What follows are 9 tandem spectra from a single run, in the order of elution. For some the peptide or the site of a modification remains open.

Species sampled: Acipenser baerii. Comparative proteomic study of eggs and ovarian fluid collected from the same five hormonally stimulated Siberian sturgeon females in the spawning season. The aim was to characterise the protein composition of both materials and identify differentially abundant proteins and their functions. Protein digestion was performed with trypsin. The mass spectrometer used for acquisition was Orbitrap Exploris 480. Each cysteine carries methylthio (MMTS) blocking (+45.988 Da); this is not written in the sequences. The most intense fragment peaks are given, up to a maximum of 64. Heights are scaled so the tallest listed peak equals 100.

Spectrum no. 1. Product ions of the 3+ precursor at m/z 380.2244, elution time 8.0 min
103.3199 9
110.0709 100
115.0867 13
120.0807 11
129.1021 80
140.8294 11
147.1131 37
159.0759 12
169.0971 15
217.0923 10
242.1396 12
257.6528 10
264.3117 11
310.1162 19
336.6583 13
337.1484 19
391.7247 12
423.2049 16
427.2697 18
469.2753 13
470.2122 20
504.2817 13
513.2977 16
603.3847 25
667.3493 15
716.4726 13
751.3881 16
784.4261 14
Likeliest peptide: LGDHITNLKK
Posterior probability: 0.95
Could also be: none
Monoisotopic mass: 1137.6506 Da; Precursor error: +0.7 ppm; Bonds covered: 6 of 9
Assignments:
110.07 → imm H
129.10 → y1-H2O
147.11 → y1
310.12 → int GDH
423.20 → b4
427.27 → y7++
504.28 → y9-H2O++
513.30 → y9++
603.38 → y5
716.47 → y6
751.39 → b7

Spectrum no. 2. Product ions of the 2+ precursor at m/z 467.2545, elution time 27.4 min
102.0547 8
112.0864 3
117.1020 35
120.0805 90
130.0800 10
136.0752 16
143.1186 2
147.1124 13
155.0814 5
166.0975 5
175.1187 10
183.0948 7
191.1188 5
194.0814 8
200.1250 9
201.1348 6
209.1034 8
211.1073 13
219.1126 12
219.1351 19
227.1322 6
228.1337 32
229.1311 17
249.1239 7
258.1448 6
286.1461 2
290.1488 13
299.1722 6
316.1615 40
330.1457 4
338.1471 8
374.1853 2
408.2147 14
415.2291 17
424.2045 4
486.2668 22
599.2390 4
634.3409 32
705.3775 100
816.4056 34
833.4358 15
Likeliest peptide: none found

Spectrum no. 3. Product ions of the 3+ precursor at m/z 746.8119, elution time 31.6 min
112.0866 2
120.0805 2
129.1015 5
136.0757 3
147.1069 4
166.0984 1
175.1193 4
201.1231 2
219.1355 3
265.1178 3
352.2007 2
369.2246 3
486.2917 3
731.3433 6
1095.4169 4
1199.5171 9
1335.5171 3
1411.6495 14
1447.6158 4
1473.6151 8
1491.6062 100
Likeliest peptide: none found

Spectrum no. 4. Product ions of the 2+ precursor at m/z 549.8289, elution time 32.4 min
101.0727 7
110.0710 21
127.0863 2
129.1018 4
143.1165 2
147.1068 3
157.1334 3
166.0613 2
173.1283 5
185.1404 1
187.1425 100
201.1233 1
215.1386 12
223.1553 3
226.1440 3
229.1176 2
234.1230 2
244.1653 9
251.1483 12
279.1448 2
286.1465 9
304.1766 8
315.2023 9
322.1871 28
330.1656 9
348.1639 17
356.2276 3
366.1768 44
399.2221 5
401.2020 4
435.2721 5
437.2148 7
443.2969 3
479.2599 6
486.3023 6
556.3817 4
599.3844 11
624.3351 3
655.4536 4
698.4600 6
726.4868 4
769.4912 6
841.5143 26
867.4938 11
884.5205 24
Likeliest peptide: IDTAVNKLPK
Posterior probability: 0.80
Could also be: none
Assignments:
129.10 → y1-H2O
201.12 → a2
229.12 → b2
244.17 → y2
330.17 → b3
401.20 → b4
599.38 → y5
698.46 → y6
769.49 → y7

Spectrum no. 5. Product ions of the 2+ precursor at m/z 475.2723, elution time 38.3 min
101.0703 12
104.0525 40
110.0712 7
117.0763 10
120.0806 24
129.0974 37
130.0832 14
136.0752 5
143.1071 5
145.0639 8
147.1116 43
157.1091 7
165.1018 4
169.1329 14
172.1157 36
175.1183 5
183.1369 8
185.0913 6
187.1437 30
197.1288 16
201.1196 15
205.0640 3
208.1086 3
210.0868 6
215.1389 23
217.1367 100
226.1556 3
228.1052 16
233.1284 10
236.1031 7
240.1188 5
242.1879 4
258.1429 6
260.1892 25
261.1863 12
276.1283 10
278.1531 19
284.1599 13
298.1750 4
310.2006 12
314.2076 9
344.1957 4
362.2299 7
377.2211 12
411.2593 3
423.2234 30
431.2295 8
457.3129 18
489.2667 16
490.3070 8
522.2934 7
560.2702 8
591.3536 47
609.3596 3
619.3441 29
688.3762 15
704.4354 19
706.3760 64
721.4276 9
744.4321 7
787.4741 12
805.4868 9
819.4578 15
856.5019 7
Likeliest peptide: GSTITLVMK
Posterior probability: 0.98
Could also be: none
Monoisotopic mass: 948.5314 Da; Precursor error: -1.4 ppm; Bonds covered: 7 of 8
Assignments:
104.05 → imm M
147.11 → y1
278.15 → y2
314.21 → int TLV
377.22 → y3
490.31 → y4
591.35 → y5
704.44 → y6
787.47 → y7-H2O
805.49 → y7
Another precursor seems to contribute: MISPVFEK/2 at m/z 475.75, with y3 423.22, y4 522.29, y5 619.34, y6 706.38, y7 819.46

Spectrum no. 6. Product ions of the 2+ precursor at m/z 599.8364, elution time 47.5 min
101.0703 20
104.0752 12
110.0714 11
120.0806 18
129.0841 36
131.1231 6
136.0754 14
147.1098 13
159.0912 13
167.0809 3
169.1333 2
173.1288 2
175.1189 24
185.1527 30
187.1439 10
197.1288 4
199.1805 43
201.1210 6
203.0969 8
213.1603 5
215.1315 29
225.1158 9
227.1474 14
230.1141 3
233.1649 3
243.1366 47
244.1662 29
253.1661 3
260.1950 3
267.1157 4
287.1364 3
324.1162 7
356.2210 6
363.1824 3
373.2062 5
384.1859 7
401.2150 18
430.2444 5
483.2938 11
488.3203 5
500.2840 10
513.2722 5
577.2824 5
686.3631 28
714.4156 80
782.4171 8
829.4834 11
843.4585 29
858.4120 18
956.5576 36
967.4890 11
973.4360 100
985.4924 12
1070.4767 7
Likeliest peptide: IEIEPELTVR
Posterior probability: 0.75
Could also be: none
Assignments:
175.12 → y1
243.14 → b2
356.22 → b3
488.32 → y4
714.42 → y6
843.46 → y7
956.56 → y8

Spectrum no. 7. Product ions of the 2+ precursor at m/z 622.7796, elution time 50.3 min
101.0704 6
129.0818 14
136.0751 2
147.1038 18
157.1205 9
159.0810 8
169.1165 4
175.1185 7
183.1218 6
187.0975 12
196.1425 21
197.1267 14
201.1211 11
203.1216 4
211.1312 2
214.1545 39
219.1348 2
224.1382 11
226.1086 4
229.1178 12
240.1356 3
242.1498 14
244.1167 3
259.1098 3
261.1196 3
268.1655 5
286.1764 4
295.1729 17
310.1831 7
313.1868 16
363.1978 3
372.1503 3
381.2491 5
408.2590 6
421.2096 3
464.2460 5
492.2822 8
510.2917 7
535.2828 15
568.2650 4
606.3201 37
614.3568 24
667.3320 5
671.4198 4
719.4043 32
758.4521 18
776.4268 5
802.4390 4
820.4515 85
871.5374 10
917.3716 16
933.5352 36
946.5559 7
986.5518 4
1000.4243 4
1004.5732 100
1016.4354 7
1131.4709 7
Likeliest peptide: LDVTCVEEYK
Posterior probability: 0.80
Could also be: none
Assignments:
136.08 → imm Y
201.12 → a2
229.12 → b2
421.21 → y3-H2O
568.27 → y4
667.33 → y5
917.37 → y7
1016.44 → y8
1131.47 → y9
Another precursor seems to contribute: QIAITLAATSTR/2 at m/z 623.36, with y1 175.12, b2 242.15, b3 313.19, y3 363.20, y4 464.25, y5 535.28, y6 606.32, y7 719.40, y8 820.45, y9 933.54, y10 1004.57

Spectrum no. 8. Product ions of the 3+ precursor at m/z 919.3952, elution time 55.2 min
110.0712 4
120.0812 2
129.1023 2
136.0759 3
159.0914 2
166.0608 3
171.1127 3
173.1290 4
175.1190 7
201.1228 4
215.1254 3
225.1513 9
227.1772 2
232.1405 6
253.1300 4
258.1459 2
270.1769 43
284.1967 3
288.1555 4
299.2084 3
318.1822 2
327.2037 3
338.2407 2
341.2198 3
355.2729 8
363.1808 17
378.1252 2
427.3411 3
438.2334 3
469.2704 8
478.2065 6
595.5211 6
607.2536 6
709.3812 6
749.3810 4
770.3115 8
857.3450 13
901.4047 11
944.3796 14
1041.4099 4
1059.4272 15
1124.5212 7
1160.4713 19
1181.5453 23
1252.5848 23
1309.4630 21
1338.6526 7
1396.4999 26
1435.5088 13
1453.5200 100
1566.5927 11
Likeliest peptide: LLGGGGQDEDSDEELDKDDPAYFDR
Posterior probability: 0.50
Could also be: none
Assignments:
120.08 → imm F
136.08 → imm Y
175.12 → y1
227.18 → b2
284.20 → b3
341.22 → b4
1160.47 → b22++
Another precursor seems to contribute: VGLIGSCTNSSYEDMGR/2 at m/z 917.89, with y2 232.14, y3 363.18, y4 478.21, y5 607.25, y6 770.31, y7 857.35, y8 944.38

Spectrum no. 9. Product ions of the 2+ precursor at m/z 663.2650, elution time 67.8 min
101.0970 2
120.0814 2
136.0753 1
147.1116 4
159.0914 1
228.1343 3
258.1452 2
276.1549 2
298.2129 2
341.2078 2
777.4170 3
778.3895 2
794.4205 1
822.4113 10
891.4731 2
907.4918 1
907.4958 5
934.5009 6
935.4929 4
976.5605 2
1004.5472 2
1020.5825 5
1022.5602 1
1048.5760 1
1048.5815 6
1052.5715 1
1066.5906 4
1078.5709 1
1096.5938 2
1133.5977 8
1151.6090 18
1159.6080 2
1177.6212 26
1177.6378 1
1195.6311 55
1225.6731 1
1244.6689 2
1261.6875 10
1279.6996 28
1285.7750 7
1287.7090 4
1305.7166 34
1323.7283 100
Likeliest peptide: none found